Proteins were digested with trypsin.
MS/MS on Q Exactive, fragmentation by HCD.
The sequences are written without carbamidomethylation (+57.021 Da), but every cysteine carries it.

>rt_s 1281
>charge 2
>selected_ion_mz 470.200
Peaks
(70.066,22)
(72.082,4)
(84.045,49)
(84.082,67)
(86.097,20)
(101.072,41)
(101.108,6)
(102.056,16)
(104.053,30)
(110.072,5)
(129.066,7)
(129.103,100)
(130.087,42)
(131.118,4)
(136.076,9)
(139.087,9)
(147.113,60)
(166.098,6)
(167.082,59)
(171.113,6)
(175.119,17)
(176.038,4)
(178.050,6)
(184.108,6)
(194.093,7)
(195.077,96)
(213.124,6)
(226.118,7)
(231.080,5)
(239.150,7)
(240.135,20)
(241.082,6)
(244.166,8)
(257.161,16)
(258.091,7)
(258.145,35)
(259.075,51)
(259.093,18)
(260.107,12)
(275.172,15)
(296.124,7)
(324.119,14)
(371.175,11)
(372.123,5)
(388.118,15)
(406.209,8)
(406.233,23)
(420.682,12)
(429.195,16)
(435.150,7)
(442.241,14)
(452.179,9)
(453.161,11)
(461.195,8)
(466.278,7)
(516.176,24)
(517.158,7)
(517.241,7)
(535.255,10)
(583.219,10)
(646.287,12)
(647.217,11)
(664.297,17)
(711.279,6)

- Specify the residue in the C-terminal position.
  K, that is, lysine.

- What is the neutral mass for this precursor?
  Taking the proton mass 1.00728 off the m/z and then multiplying by 2 gives 938.385 Da.

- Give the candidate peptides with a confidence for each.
  QM[+15.9949]EEMQK
Posterior probability: 0.99

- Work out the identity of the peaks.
    84.045 immonium E-H2O
  84.082 immonium K-NH3
  101.072 a1
  101.108 immonium K
  102.056 immonium E
  104.053 immonium M
  129.103 y1-H2O
  130.087 y1-NH3
  147.113 y1
  257.161 y2-H2O
  258.091 b2-H2O
  258.145 y2-NH3
  259.075 b2-NH3
  275.172 y2
  388.118 b3-NH3
  406.209 y3
  461.195 p-H2O++
  516.176 b4-H2O
  517.158 b4-NH3
  517.241 y4-H2O
  535.255 y4
  646.287 y5-H2O
  647.217 b5-H2O
  664.297 y5

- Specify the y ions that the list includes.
  y1, y2, y3, y4 and y5.